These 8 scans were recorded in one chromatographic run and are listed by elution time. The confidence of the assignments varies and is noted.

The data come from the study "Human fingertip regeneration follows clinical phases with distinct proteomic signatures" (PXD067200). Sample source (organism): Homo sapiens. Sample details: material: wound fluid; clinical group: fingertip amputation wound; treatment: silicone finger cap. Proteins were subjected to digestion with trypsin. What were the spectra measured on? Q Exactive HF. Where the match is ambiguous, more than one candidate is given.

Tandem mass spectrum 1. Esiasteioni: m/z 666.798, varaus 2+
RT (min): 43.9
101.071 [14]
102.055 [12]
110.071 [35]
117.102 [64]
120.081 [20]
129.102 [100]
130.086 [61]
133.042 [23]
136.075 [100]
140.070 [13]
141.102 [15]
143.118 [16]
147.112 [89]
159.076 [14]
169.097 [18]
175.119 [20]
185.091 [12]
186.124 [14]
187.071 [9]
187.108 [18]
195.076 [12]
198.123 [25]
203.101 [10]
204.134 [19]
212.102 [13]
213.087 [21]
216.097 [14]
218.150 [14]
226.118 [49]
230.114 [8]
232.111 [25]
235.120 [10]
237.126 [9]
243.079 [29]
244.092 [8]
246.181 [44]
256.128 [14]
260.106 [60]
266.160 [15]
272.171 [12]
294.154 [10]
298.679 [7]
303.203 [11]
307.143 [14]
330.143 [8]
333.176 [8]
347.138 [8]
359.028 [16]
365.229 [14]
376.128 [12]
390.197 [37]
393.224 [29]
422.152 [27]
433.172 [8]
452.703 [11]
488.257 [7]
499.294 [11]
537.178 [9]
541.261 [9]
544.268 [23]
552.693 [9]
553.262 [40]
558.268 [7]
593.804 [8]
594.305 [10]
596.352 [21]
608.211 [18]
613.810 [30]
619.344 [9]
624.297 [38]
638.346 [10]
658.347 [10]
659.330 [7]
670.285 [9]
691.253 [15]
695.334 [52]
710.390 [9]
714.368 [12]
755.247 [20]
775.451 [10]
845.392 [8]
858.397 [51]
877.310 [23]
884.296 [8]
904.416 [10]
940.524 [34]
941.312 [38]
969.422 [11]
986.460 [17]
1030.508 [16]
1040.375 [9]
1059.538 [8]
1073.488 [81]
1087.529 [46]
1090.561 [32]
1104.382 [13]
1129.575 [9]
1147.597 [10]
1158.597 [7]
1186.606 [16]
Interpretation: VC(cam)SQYAAYGE(cam)K
Probability correct: 65%
Close rivals: VC(cam)SQYAAYGEK(cam) (prob. 10%)
Too few site-determining ions to place the modification firmly.
Ion assignments under the best match: 101.071 [Imm-Q], 129.102 [y1-H2O], 130.086 [y1-NH3], 133.042 [Imm-C(cam)], 136.075 [Imm-Y], 147.112 [y1], 232.111 [a2], 260.106 [b2], 333.176 [y2], 347.138 [b3], 376.128 [C(cam)SQ internal], 390.197 [y3], 553.262 [y4], 624.297 [y5], 695.334 [y6], 858.397 [y7], 969.422 [y8-NH3], 986.460 [y8], 1073.488 [y9]

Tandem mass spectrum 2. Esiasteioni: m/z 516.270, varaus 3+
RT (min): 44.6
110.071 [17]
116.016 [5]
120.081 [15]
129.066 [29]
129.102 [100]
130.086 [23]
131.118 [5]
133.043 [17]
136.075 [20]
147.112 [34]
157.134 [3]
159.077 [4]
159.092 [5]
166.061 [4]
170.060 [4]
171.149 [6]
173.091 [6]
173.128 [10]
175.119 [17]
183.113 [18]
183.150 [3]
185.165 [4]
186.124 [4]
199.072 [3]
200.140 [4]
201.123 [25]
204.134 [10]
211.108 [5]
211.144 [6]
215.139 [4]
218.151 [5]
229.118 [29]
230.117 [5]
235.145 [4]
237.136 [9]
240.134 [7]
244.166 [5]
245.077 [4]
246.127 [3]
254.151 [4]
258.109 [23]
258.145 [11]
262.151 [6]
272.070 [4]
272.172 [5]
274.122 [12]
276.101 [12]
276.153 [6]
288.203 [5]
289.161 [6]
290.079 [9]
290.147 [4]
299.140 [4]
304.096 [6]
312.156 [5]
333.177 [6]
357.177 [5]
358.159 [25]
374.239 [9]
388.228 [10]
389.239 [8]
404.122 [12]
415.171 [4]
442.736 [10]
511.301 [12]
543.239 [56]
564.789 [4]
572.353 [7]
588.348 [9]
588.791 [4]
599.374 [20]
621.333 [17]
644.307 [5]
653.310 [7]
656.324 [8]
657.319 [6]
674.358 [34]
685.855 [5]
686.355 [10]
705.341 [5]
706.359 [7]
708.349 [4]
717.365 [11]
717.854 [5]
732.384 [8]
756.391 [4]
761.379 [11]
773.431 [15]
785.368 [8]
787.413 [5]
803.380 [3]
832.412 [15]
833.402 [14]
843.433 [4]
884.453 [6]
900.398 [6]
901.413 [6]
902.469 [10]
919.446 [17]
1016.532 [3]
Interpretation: no peptide assigned

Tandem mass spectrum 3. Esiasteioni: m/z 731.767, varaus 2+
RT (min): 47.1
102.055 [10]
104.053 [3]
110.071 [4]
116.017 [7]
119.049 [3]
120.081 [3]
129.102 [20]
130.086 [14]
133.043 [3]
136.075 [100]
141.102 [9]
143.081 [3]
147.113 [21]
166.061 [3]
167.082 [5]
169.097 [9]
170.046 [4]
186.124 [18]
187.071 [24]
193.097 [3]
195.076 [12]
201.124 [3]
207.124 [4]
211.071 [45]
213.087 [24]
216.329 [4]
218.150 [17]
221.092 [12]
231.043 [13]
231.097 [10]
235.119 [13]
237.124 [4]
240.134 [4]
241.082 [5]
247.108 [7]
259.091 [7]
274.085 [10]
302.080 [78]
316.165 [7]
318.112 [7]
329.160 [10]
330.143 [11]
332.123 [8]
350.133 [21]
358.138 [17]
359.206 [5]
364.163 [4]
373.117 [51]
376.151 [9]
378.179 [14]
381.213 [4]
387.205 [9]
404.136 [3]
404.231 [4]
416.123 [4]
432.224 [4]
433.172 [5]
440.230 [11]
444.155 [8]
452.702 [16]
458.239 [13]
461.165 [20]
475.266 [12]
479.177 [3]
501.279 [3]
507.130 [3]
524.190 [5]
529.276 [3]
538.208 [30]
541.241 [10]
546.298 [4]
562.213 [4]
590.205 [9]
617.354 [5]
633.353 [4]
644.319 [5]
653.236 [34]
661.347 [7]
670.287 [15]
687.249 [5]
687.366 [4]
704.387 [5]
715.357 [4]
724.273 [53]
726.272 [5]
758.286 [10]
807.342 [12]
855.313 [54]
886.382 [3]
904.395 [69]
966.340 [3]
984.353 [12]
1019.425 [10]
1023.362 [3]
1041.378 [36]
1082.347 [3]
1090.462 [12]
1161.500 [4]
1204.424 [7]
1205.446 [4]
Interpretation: ET(fo)YGEMADC(cam)C(cam)AK
Probability correct: 85%
Close rivals: (fo)-ETYGEMADC(cam)C(cam)AK (prob. 5%)
Too few site-determining ions to place the modification firmly.
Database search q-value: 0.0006
Ion assignments under the best match: 102.055 [a1], 104.053 [Imm-M], 129.102 [y1-H2O], 130.086 [y1-NH3], 133.043 [Imm-C(cam)], 136.075 [Imm-Y], 147.113 [y1], 201.124 [y2-NH3], 218.150 [y2], 231.097 [a2], 241.082 [b2-H2O], 259.091 [b2], 318.112 [GEM internal], 332.123 [T(fo)YG-H2O internal], 350.133 [T(fo)YG internal], 378.179 [y3], 461.165 [b4-H2O], 479.177 [b4], 507.130 [ADC(cam)C(cam) internal], 538.208 [y4], 590.205 [b5-H2O], 653.236 [y5], 724.273 [y6], 855.313 [y7], 966.340 [y8-H2O], 984.353 [y8], 1023.362 [y9-H2O], 1041.378 [y9]

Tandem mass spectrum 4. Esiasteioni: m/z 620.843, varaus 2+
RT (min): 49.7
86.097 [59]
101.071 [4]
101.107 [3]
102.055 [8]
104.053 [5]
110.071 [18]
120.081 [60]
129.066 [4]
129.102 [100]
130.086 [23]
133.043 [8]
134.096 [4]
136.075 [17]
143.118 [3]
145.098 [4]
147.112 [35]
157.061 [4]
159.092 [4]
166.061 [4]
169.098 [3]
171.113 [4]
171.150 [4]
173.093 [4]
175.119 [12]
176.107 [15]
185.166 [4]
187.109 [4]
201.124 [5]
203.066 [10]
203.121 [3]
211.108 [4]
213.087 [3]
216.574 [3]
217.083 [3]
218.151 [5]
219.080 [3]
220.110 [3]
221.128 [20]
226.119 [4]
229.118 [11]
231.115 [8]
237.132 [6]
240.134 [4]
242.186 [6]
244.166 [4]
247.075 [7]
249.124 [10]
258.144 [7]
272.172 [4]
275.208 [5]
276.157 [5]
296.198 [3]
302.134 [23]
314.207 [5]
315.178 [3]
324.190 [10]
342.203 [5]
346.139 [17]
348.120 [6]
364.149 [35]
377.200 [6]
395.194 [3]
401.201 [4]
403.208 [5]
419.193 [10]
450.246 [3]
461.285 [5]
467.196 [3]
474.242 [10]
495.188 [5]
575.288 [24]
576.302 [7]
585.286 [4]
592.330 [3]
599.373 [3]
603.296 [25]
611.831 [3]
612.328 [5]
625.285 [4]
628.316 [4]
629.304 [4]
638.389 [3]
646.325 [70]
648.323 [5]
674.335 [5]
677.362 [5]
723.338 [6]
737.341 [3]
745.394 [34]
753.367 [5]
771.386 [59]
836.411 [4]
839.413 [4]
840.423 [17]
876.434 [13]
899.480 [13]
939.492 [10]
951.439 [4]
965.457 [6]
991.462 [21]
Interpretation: (fo)-VTIKPAPETEK
Probability correct: 65%
Close rivals: VT(fo)IKPAPETEK (prob. 20%)
Too few site-determining ions to place the modification firmly.
Ion assignments under the best match: 86.097 [Imm-L/I], 101.107 [Imm-K], 102.055 [Imm-E], 129.102 [y1-H2O], 130.086 [y1-NH3], 147.112 [y1], 201.124 [a2], 211.108 [b2-H2O], 229.118 [b2], 258.144 [y2-H2O], 276.157 [y2], 314.207 [a3], 324.190 [b3-H2O], 342.203 [b3], 377.200 [y3], 395.194 [PAPE internal], 450.246 [y8²⁺], 585.286 [y5-H2O], 603.296 [y5], 611.831 [precursor-H2O²⁺], 612.328 [precursor-NH3²⁺], 625.285 [PAPETE internal], 638.389 [b6], 674.335 [y6], 753.367 [y7-H2O], 771.386 [y7], 899.480 [y8]

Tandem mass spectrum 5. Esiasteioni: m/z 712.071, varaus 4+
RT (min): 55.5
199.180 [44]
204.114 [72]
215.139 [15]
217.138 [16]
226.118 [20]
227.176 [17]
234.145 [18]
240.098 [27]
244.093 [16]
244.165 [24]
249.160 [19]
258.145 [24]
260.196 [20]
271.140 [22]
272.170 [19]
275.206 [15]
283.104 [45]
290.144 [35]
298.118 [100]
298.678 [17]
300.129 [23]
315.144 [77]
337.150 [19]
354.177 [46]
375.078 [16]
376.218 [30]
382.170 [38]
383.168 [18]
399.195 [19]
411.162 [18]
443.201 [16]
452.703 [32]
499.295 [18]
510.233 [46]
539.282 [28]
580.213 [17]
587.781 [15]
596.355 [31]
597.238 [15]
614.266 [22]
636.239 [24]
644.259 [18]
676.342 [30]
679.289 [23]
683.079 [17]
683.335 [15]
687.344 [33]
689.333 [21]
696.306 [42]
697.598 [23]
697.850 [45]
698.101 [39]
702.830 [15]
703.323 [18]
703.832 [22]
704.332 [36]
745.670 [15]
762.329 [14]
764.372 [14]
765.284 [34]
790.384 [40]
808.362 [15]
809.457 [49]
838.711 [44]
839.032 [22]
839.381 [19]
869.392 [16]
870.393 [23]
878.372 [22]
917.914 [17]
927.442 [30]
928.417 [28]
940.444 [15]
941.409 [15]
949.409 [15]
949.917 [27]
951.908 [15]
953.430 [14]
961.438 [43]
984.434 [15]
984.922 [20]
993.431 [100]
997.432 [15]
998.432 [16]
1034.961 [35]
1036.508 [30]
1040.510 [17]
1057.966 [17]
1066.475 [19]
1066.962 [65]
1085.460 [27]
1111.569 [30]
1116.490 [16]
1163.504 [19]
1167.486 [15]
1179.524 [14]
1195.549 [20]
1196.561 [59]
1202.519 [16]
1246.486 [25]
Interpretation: WQQGNVFSC(cam)S(fo)VM(ox)HEALHNHYTQK
Probability correct: 80%
Close rivals: WQQGNVFS(fo)C(cam)SVM(ox)HEALHNHYTQK (prob. 10%)
Too few site-determining ions to place the modification firmly.
Ion assignments under the best match: 226.118 [y5³⁺], 258.145 [y2-NH3], 271.140 [GNV internal], 298.118 [b2-NH3], 300.129 [QGN internal], 315.144 [b2], 376.218 [y3], 399.195 [QGNV internal], 443.201 [b3], 539.282 [y4], 597.238 [b5-NH3], 614.266 [b5], 676.342 [y5], 689.333 [y11²⁺], 696.306 [b6-NH3], 790.384 [y6], 917.914 [y15-CH4SO²⁺], 927.442 [y7], 941.409 [y15-NH3²⁺], 949.917 [y15²⁺], 961.438 [y16-CH4SO²⁺], 984.434 [y16-H2O²⁺], 984.922 [y16-NH3²⁺], 993.431 [y16²⁺], 1034.961 [y17-CH4SO²⁺], 1040.510 [y8], 1057.966 [y17-H2O²⁺], 1066.962 [y17²⁺], 1085.460 [b18²⁺], 1111.569 [y9], 1116.490 [y18²⁺]

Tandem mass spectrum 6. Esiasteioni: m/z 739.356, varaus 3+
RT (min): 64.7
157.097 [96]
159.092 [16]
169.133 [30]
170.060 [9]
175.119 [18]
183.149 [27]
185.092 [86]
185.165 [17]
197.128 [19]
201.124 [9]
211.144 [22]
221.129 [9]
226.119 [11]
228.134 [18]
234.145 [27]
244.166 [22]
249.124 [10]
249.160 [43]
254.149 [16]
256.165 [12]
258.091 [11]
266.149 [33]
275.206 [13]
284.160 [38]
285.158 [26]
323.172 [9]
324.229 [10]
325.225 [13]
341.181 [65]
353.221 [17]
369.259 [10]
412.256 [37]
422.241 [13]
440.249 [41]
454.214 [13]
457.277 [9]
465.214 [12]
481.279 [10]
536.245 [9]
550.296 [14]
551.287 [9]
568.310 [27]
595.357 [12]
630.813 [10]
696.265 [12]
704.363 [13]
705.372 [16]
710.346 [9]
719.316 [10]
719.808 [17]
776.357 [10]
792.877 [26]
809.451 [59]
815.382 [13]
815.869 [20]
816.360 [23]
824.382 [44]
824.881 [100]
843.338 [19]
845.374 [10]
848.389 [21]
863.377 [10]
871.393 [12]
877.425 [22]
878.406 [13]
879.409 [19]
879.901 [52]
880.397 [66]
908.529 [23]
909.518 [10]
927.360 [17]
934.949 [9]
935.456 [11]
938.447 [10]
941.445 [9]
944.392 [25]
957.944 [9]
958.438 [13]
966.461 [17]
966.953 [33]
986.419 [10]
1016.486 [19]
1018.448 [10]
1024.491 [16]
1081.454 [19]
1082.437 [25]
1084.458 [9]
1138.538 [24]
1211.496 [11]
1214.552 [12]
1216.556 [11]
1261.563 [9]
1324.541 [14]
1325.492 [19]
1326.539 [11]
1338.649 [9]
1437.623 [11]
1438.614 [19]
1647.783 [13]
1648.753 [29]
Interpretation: SPVGVQPILNEHT(fo)FC(cam)AGM(ox)SK
Probability correct: 75%
Close rivals: SPVGVQPILNEHTFC(cam)AGM(ox)S(fo)K (prob. 5%)
Too few site-determining ions to place the modification firmly.
Ion assignments under the best match: 157.097 [a2], 169.133 [PV-CO internal], 183.149 [PI-CO internal], 185.092 [b2], 197.128 [PV internal], 211.144 [PI internal], 226.119 [QP internal], 228.134 [VQ internal], 234.145 [y2], 254.149 [PVG internal], 256.165 [a3], 266.149 [b3-H2O], 284.160 [b3], 285.158 [GVQ internal], 323.172 [b4-H2O], 324.229 [PIL internal], 341.181 [b4], 353.221 [PVGV internal], 412.256 [a5], 422.241 [b5-H2O], 440.249 [b5], 481.279 [PVGVQ internal], 550.296 [b6-H2O], 551.287 [b6-NH3], 568.310 [b6], 710.346 [y19³⁺], 719.808 [y12²⁺], 776.357 [y13²⁺], 792.877 [y14-CH4SO²⁺], 815.869 [y14-H2O²⁺], 816.360 [y14-NH3²⁺], 824.881 [y14²⁺], 879.901 [y15-H2O²⁺], 880.397 [y15-NH3²⁺], 927.360 [y8-H2O], 934.949 [y17-CH4SO²⁺], 935.456 [y17-CH4SO²⁺+i], 938.447 [y16²⁺], 957.944 [y17-H2O²⁺], 958.438 [y17-NH3²⁺], 966.953 [y17²⁺], 1016.486 [y18²⁺], 1018.448 [y9-CH4SO], 1082.437 [y9], 1211.496 [y10], 1438.614 [y12], 1648.753 [y14]

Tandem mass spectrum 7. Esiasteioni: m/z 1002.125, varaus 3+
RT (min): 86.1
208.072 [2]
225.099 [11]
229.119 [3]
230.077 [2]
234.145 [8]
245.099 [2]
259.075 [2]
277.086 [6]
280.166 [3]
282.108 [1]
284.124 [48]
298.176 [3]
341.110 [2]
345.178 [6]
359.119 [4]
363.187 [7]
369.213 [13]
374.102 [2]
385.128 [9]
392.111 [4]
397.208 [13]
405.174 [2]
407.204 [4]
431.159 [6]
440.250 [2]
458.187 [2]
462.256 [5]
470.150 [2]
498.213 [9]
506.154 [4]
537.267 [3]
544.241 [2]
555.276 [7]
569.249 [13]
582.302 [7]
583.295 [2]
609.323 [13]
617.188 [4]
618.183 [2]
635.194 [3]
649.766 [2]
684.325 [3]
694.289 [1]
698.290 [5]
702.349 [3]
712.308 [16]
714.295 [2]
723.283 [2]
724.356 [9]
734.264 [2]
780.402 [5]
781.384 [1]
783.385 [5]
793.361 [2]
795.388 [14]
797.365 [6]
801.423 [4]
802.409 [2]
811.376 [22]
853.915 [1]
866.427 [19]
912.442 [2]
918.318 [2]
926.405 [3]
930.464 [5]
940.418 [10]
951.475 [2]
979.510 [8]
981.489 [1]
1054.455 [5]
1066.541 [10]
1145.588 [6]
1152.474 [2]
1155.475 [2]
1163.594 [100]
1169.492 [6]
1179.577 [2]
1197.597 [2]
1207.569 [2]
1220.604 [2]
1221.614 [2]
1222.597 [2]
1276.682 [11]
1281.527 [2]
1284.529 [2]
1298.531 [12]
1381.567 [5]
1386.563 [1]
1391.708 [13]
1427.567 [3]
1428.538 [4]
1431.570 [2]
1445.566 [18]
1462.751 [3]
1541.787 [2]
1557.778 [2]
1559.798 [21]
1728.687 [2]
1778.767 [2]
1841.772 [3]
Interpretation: SHC(cam)IAE(me)VENDEM(ox)PADLPSLAADFVESK
Probability correct: 90%
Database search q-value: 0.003
Ion assignments: 225.099 [b2], 229.119 [VE internal], 230.077 [ND internal], 234.145 [y2], 259.075 [EM(ox)-H2O internal], 277.086 [EM(ox) internal], 280.166 [LPS-H2O internal], 284.124 [PAD internal], 298.176 [LPS internal], 341.110 [END-H2O internal], 345.178 [y3-H2O], 359.119 [END internal], 363.187 [y3], 369.213 [PSLA internal], 374.102 [DEM(ox)-H2O internal], 385.128 [b3], 392.111 [DEM(ox) internal], 397.208 [PADL internal], 405.174 [AADF internal], 431.159 [M(ox)PAD internal], 440.250 [PSLAA internal], 458.187 [VEND internal], 462.256 [y4], 498.213 [b4], 506.154 [NDEM(ox) internal], 555.276 [PSLAAD internal], 569.249 [b5], 582.302 [y11²⁺], 609.323 [y5], 649.766 [b11²⁺], 694.289 [b6-H2O], 712.308 [b6], 723.283 [b12²⁺], 724.356 [y6], 780.402 [y15²⁺], 783.385 [a7], 793.361 [b7-H2O], 795.388 [y7], 811.376 [b7], 853.915 [y16²⁺], 866.427 [y8], 940.418 [b8], 979.510 [y9], 1054.455 [b9], 1066.541 [y10], 1145.588 [y11-H2O], 1152.474 [b10-NH3], 1163.594 [y11], 1169.492 [b10], 1276.682 [y12], 1298.531 [b11], 1381.567 [b12-CH4SO], 1391.708 [y13], 1427.567 [b12-H2O], 1428.538 [b12-NH3], 1445.566 [b12], 1462.751 [y14], 1541.787 [y15-H2O], 1559.798 [y15], 1728.687 [b15], 1841.772 [b16]

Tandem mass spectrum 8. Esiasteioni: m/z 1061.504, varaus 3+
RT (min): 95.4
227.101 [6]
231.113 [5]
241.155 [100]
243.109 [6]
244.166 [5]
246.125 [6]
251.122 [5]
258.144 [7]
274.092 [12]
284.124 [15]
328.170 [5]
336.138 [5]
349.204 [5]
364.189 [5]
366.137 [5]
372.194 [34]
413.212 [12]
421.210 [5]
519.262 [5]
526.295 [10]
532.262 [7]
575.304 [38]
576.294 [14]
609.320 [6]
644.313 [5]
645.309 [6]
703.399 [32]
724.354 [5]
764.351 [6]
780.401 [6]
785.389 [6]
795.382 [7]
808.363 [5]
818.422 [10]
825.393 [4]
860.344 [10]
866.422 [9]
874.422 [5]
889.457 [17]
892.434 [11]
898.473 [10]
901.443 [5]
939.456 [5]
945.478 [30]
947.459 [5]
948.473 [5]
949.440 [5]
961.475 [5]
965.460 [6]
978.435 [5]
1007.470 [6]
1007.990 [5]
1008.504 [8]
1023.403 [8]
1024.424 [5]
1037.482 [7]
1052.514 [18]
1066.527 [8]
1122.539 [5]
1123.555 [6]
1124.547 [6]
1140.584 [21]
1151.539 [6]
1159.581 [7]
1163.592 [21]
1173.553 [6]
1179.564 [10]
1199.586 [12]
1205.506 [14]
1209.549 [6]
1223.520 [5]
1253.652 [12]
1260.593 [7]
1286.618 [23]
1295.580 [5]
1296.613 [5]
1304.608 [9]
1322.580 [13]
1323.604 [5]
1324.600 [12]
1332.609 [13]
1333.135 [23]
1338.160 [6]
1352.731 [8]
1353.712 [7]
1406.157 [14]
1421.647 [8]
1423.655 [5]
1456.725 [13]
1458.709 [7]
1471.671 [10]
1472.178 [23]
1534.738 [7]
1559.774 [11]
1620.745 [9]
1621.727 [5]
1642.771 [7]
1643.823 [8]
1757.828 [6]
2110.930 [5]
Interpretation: (+26)-TLMFGSYLDDEKNWGLSFYADKPETTK
Probability correct: 70%
Ion assignments: 227.101 [PE internal], 231.113 [y4-NH3²⁺], 241.155 [b2], 258.144 [EK internal], 336.138 [MFG internal], 349.204 [y3], 372.194 [b3], 519.262 [b4], 575.304 [y5], 576.294 [b5], 645.309 [b6-H2O], 703.399 [y6], 808.363 [b7-H2O], 818.422 [y7], 889.457 [y8], 939.456 [b8], 1052.514 [y9], 1122.539 [y19²⁺], 1199.586 [y10], 1260.593 [y21²⁺], 1286.618 [y11], 1295.580 [b22-H2O²⁺], 1304.608 [b22²⁺], 1323.604 [y23-H2O²⁺], 1332.609 [y23²⁺], 1406.157 [y24²⁺], 1456.725 [y13], 1471.671 [y25²⁺], 1472.178 [y25²⁺+i]